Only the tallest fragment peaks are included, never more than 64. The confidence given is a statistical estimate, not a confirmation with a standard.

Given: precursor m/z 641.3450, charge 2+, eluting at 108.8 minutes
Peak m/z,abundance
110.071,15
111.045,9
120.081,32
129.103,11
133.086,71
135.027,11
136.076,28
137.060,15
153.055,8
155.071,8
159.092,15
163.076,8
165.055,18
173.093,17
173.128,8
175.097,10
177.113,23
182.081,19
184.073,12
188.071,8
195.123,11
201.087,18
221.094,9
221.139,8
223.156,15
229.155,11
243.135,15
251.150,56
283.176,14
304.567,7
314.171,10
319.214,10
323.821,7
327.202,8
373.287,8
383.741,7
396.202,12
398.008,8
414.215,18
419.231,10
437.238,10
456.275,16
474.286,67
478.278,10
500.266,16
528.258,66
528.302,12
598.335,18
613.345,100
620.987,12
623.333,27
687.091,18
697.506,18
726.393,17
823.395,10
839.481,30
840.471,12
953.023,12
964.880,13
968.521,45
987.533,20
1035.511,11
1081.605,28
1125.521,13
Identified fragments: 182.081: y1 +Y, 598.335: y4 +RFL, 726.393: y5 +Q, 839.481: y6 +L, 968.521: y7 +E, 1081.605: y8 +L, 201.087: b2 +AE, 314.171: b3 +L, 987.533: b8, 173.093: a2, 120.081: Imm-F, 136.076: Imm-Y
Putative peptide: AELELQRFLY (prob. 99%)
Modifications: none
Calculated monoisotopic mass: 1280.6765 Da
Explained intensity: 23%
Bond coverage: 7 of 9
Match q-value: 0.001
Protein: Bridge-like lipid transfer protein family member 2 (BLTP2, Q14667)
Position in protein: 1930-1939
Measured neutral mass: 1280.675 Da
Order not fixed by the main ion series: A1-E2, R7-F8

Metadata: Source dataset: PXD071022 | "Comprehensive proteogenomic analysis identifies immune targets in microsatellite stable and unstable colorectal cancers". The biological source of the sample is Homo sapiens. The peptides went into the measurement without being digested by a protease. Acquisition was done on Orbitrap Ascend.